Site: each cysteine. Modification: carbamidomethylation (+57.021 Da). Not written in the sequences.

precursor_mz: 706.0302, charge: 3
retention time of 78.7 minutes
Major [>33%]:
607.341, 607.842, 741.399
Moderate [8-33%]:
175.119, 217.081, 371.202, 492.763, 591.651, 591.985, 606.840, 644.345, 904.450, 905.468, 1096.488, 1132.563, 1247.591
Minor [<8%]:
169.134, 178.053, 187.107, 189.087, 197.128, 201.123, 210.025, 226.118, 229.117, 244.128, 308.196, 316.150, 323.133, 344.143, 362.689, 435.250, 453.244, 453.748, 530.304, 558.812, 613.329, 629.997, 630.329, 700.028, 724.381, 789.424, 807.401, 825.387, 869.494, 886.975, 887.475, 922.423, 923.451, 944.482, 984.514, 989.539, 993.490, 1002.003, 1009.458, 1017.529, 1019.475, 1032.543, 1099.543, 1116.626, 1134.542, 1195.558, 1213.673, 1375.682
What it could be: {"IDDLRYQIDDKPNNQIR": 0.99}
Modified residues: none
Elemental formula: C90H146N28O31
Precursor error: -1.0 ppm
Share of listed intensity explained: 45%
Bond coverage: 12 of 16
Source protein: Large ribosomal subunit protein mL65 (MRPS30, Q9NP92)
Residues: 226-242
Peaks accounted for: 175.119 is y1 +R, 530.304 is y4 +NQI, 644.345 is y5 +N, 741.399 is y6 +P, 371.202 is y6^2+, 869.494 is y7 +K, 435.250 is y7^2+, 984.514 is y8 +D, 492.763 is y8^2+, 1099.543 is y9 +D, 886.975 is y14^2+, 591.651 is y14^3+, 944.482 is y15^2+ +D, 629.997 is y15^3+, 1002.003 is y16^2+ +D, 229.117 is b2 +ID, 344.143 is b3 +D, 613.329 is b5 +LR, 904.450 is b7 +YQ, 1017.529 is b8 +I, 1132.563 is b9 +D, 1247.591 is b10 +D, 1375.682 is b11 +K, 362.689 is y6-17^2+, 993.490 is y16-17^2+, 201.123 is a2, 316.150 is a3, 989.539 is a8, 700.028 is prec-18^3+, 591.985 is y14^3+ M+1, 630.329 is y15^3+ M+1, 887.475 is y14^2+ M+1

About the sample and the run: Species listed for the study: Homo sapiens and Mus musculus. The digestion used trypsin. Which instrument? Q Exactive.